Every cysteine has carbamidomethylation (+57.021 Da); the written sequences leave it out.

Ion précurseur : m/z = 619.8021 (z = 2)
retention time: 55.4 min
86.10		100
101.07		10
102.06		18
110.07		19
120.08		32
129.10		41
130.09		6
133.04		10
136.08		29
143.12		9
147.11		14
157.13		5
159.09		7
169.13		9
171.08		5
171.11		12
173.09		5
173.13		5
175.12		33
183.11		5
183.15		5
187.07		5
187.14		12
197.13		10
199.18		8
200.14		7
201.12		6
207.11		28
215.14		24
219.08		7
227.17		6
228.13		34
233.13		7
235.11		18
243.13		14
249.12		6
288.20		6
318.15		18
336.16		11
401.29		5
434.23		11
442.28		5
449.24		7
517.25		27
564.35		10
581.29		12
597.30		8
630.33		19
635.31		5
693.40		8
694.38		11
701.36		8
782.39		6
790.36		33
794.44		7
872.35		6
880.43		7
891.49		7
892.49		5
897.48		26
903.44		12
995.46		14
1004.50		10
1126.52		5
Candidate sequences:
  SFTLCIGNNGR, probability 99%
Molecular formula: C51H83N17O17S
Monoisotopic mass: 1237.5874 Da
Mass error: +1.8 ppm
Source protein: carnitine O-palmitoyltransferase (100121693, A0A7M7TAB8)
Residues: 454-464
Organism: Nasonia vitripennis
Assignments: [(175.12, "y1"), (517.25, "y5"), (630.33, "y6"), (790.36, "y7"), (903.44, "y8"), (1004.50, "y9"), (235.11, "b2"), (336.16, "b3"), (449.24, "b4"), (318.15, "b3-H2O"), (207.11, "a2"), (86.10, "L/I immonium"), (120.08, "F immonium"), (133.04, "C(cam) immonium")]

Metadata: Sample origin: Nasonia vitripennis. Digested with trypsin. What were the spectra measured on? Q Exactive HF.